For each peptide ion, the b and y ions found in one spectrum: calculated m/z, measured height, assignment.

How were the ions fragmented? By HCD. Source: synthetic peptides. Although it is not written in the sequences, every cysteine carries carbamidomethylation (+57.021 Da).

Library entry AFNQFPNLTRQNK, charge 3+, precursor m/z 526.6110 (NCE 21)
147.113/21[y1] 219.113/194[b2] 333.156/38[b3] 461.214/37[b4] 485.775/171[y8++] 559.309/267[y9++] 608.283/16[b5] 623.339/235[y10++]
680.360/1000[y11++] 705.336/27[b6] 716.360/16[b12++] 753.894/30[y12++] 970.543/17[y8]

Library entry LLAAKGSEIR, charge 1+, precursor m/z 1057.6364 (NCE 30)
175.119/484[y1] 227.175/185[b2] 288.203/1000[y2] 298.213/311[b3] 369.250/206[b4] 554.366/164[b6] 641.398/210[b7] 689.394/169[y6]
770.441/296[b8] 883.525/333[b9]

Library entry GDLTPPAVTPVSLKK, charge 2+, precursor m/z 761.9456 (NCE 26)
147.113/32[y1] 286.140/68[b3] 387.187/140[b4] 475.324/5[y4] 484.240/15[b5] 520.329/21[y10++] 568.856/1000[y11++] 619.379/53[y12++]
671.445/16[y6] 751.398/9[b8] 772.493/28[y7] 852.446/5[b9] 871.561/8[y8] 942.598/5[y9] 1039.651/80[y10] 1136.704/274[y11]

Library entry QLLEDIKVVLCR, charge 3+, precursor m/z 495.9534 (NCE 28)
175.119/46[y1] 224.620/9[y3++] 242.150/77[b2] 274.155/32[y4++] 323.689/13[y5++] 335.150/86[y2] 355.234/40[b3] 387.736/276[y6++]
444.278/732[y7++] 448.234/450[y3] 484.277/31[b4] 501.792/422[y8++] 547.302/569[y4] 566.313/784[y9++] 599.304/46[b5] 622.855/1000[y10++]
646.370/778[y5] 679.397/148[y11++] 712.388/11[b6] 774.465/141[y6] 887.549/12[y7] 1002.576/14[y8]

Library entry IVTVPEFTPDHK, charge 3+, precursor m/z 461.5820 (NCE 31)
147.113/135[y1] 213.160/332[b2] 248.629/54[y4++] 284.172/580[y2] 299.153/13[y5++] 314.207/134[b3] 399.199/41[y3] 413.276/68[b4]
485.735/1000[y8++] 496.251/632[y4] 535.269/17[y9++] 597.299/239[y5] 744.367/499[y6] 873.410/224[y7] 970.463/758[y8] 1069.531/23[y9]

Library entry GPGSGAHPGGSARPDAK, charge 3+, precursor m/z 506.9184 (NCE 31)
155.081/96[b2] 212.103/63[b3] 218.150/239[y2] 329.188/60[y6++] 478.251/278[y10++] 546.781/83[y11++] 582.299/84[y12++] 610.810/163[y13++]
651.303/194[b15++] 654.326/88[y14++] 682.837/1000[y15++] 858.443/69[y9] 955.496/231[y10]